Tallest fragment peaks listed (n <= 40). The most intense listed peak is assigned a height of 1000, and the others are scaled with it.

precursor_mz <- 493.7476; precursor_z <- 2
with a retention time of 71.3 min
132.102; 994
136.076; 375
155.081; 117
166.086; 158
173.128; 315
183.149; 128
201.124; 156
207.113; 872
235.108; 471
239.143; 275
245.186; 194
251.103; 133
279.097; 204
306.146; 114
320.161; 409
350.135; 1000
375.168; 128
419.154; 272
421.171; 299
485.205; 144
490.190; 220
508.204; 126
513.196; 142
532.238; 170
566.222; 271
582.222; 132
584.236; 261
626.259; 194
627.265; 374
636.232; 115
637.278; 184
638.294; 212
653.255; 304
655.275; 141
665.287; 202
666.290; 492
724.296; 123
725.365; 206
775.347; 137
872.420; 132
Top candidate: SFDYAASIL
Confidence: firm
Other contenders: nothing close
Mass error: +5.0 ppm
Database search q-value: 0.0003
Assignments:
132.102; 994 <y1>
136.076; 375 <Y immonium>
155.081; 117 <?>
166.086; 158 <?>
173.128; 315 <int SI-CO>
183.149; 128 <?>
201.124; 156 <int SI>
207.113; 872 <a2>
235.108; 471 <b2>
239.143; 275 <?>
245.186; 194 <y2>
251.103; 133 <int DY-CO>
279.097; 204 <int DY>
306.146; 114 <int YAA>
320.161; 409 <?>
350.135; 1000 <b3>
375.168; 128 <?>
419.154; 272 <?>
421.171; 299 <int DYAA>
485.205; 144 <a4>
490.190; 220 <?>
508.204; 126 <?>
513.196; 142 <b4>
532.238; 170 <?>
566.222; 271 <b5-H2O>
582.222; 132 <?>
584.236; 261 <b5>
626.259; 194 <?>
627.265; 374 <?>
636.232; 115 <?>
637.278; 184 <?>
638.294; 212 <?>
653.255; 304 <?>
655.275; 141 <b6>
665.287; 202 <?>
666.290; 492 <?>
724.296; 123 <b7-H2O>
725.365; 206 <?>
775.347; 137 <?>
872.420; 132 <?>

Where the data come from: The origin of the sample is Homo sapiens. Sample details: strain: C1R.B*35:01; material: B-lymphoblastoid cells; genotype: transfected with HLA-B*35:01; treatment: uninfected; extract: HLA class I peptides immunopurified with W6/32 antibody; fraction: pool 8. Take into account that no protease digestion was applied to these peptides. Data acquired on Q Exactive.